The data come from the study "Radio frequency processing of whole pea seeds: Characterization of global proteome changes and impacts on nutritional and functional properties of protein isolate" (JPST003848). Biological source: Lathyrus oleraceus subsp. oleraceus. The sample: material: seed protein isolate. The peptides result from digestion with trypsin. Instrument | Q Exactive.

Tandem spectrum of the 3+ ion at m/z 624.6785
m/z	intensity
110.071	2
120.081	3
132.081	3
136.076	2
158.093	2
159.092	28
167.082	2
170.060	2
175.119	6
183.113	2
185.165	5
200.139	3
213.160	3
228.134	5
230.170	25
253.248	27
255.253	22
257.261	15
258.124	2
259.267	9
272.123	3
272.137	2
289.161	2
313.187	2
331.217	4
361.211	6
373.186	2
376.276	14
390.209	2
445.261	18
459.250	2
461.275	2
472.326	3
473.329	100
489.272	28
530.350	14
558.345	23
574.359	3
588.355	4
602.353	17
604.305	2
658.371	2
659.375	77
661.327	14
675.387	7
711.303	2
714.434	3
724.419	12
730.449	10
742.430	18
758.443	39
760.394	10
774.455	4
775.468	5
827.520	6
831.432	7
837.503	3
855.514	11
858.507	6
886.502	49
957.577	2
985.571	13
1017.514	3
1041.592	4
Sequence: [TMT6plex]-TNIPSIWAVGDVTNR, 0.99
Precursor error: +1.7 ppm
Bonds covered: 12 of 14
Protein's organism: Pisum sativum
Observed mass: 1871.014 Da
Assigned peaks:
- 158.093: y1-NH3
- 159.092: imm(W)
- 175.119: y1
- 228.134: internal AVG
- 230.170: cleaved tag
- 272.123: internal VGD
- 272.137: y2-NH3
- 289.161: y2
- 331.217: b1
- 373.186: y3-NH3
- 390.209: y3
- 445.261: b2
- 530.350: a3
- 558.345: b3
- 604.305: y5
- 661.327: y6
- 714.434: a5
- 724.419: b5-H2O
- 742.430: b5
- 760.394: y7
- 827.520: a6
- 831.432: y8
- 837.503: b6-H2O
- 855.514: b6
- 1017.514: y9
- 1041.592: b7
Another precursor seems to contribute: [TMT6plex]-MQLGVQVLVSDPK[TMT6plex], 3+, precursor 624.71. Ions: y1 376.276, y2 473.329, b2 489.272, y3 588.355, b3 602.353, b4 659.375, y4 675.387, b5 758.443, y5 774.455, b6 886.502, b7 985.571